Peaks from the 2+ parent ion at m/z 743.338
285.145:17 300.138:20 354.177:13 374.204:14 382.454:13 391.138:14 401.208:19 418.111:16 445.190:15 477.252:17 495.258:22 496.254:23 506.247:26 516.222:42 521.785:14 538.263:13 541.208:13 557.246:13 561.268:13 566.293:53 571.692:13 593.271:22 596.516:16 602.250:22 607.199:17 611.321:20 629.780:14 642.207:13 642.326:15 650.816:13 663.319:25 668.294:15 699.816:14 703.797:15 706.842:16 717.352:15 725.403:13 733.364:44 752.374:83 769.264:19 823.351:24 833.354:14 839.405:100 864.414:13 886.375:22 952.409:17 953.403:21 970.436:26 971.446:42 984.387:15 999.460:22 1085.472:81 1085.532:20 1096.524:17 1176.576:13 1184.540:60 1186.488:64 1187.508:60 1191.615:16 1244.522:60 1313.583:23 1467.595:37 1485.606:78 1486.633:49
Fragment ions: 495.258 y4 | 566.293 y5 | 752.374 y6 | 839.405 y7 | 970.436 y8 | 1085.472 y9 | 1184.540 y10 | 1313.583 y11 | 445.190 internal-TEVD
Proposed sequence: ATEVDMSWASFNK
Probability correct: 0.99
PTMs: none
Elemental formula: C65H96N16O22S
Calculated monoisotopic mass: 1484.6606 Da
Intensity explained: 27%
Cleavages seen: 8 of 12
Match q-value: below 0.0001
Precursor neutral mass: 1484.661 Da
Order not fixed by the main ion series: A1-T2, S10-K13

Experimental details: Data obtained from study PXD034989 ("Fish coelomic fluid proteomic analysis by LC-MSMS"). The enzyme used for digestion was trypsin. MS used: timsTOF Pro.